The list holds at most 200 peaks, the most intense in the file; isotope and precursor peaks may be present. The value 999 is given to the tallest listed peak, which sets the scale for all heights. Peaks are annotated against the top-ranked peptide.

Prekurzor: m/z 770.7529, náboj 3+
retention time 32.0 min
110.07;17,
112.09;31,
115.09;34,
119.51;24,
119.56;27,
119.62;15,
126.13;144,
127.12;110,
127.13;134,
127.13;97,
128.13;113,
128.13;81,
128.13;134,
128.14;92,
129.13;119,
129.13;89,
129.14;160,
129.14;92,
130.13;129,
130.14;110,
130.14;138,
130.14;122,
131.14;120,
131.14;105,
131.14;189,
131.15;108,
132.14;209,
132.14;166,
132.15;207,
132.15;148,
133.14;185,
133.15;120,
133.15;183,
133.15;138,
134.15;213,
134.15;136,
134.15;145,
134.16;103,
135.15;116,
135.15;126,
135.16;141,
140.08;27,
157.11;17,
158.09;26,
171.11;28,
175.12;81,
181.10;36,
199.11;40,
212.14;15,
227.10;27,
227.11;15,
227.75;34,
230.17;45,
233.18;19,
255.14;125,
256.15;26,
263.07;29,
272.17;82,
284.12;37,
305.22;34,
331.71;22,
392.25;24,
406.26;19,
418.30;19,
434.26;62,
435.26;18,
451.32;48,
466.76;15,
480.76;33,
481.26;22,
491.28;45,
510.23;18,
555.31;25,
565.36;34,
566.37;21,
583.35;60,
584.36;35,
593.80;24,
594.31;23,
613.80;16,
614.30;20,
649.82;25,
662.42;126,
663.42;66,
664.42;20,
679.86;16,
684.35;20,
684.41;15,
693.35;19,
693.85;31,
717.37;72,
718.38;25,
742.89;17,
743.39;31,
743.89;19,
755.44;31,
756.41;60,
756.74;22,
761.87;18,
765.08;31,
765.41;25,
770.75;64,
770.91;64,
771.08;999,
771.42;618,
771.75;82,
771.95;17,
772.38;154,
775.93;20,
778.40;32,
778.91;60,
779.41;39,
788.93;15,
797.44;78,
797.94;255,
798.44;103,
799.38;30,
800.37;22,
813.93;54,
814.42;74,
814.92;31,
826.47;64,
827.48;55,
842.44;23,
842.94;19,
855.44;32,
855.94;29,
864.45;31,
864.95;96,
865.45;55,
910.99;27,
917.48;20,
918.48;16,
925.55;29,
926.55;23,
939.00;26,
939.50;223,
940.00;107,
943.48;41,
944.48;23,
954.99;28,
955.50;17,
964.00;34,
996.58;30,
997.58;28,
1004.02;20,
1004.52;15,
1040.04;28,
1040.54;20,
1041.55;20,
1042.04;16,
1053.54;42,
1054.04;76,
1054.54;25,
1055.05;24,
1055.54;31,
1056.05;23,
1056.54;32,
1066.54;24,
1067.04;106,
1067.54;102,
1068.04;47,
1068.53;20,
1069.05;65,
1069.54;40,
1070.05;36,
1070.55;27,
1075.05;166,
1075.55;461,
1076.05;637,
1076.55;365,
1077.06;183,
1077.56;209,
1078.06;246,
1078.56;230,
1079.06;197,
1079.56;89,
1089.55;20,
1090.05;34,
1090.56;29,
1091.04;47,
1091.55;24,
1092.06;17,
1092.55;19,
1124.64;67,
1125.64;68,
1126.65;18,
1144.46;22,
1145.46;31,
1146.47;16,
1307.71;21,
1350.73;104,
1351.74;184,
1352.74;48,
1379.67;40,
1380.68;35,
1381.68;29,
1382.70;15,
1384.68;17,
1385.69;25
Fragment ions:
- y1, 175.12
- y2, 272.17
- y5, 583.35
- y6, 684.41
- y7, 755.44
- y8, 826.47
- y9, 925.55
- y10, 996.58
- y12, 1124.64
- y14, 1350.73
- y16++, 797.44
- y19++, 939.00
- b1, 434.26
- b2, 491.28
- b4, 717.37
- b6++, 480.76
- b8++, 593.80
- b11, 1385.69
- b11++, 693.35
- b12++, 742.89
- b13++, 778.40
- b14++, 813.93
- b15++, 864.45
- y1-H2O, 157.11
- y1-NH3, 158.09
- y2-NH3, 255.14
- y16-NH3++, 788.93
- b6-NH3, 943.48
- b9-NH3++, 613.80
- b11-H2O++, 684.35
- b15-H2O++, 855.44
- b17-NH3++, 954.99
- a1, 406.26
- p-NH3+++, 765.08
- p+++, 770.75
- int. GPE, 284.12
- imm R-NH3, 112.09
- intact tag, 305.22
- reporter, 126.13
- reporter, 127.12
- reporter, 127.13
- reporter, 127.13
- reporter, 128.13
- reporter, 128.13
- reporter, 128.13
- reporter, 128.14
- reporter, 129.13
- reporter, 129.13
- reporter, 129.14
- reporter, 129.14
- reporter, 130.13
- reporter, 130.14
- reporter, 130.14
- reporter, 130.14
- reporter, 131.14
- reporter, 131.14
- reporter, 131.14
- reporter, 131.15
- reporter, 132.14
- reporter, 132.14
- reporter, 132.15
- reporter, 132.15
- reporter, 133.14
- reporter, 133.15
- reporter, 133.15
- reporter, 133.15
- reporter, 134.15
- reporter, 134.15
- reporter, 134.15
- reporter, 134.16
- reporter, 135.15
- reporter, 135.15
- reporter, 135.16
- y2-NH3 iso1, 256.15
- b1 iso1, 435.26
- b6++ iso1, 481.26
- y5 iso1, 584.36
- b8++ iso1, 594.31
- b9-NH3++ iso1, 614.30
- b11++ iso1, 693.85
- b4 iso1, 718.38
- b12++ iso1, 743.39
- b12++ iso2, 743.89
- p-NH3+++ iso1, 765.41
- b14++ iso1, 814.42
- b14++ iso2, 814.92
- y8 iso1, 827.48
- b15-H2O++ iso1, 855.94
- y9 iso1, 926.55
- b6-NH3 iso1, 944.48
- b17-NH3++ iso1, 955.50
- y10 iso1, 997.58
- y12 iso1, 1125.64
- y12 iso2, 1126.65
Suggested sequence: (+304.21)-EGPESRPEGAAVAATPTLPR, 99%
Modified residues: a TMTpro tag on the N-terminus | Molecular formula: C93[13C]7H165N27[15N]2O33 | Monoisotopic mass: 2309.2300 Da | Precursor error: +3.0 ppm | Share of listed intensity explained: 46% | Cleavages seen: 13 of 19 | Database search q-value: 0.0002 | Organism: Homo sapiens | Observed mass: 2309.237 Da | Order not shown by the fragments: P3-E4, S5-R6, P7-E8, G9-A10, P16-L18

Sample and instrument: Biological source: Homo sapiens. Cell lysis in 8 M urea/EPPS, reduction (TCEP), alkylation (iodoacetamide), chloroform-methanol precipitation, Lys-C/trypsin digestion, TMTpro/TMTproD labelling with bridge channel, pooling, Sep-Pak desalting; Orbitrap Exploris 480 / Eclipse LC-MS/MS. Recorded for this sample: material: cells. For digestion, trypsin was used. Ions fragmented via HCD.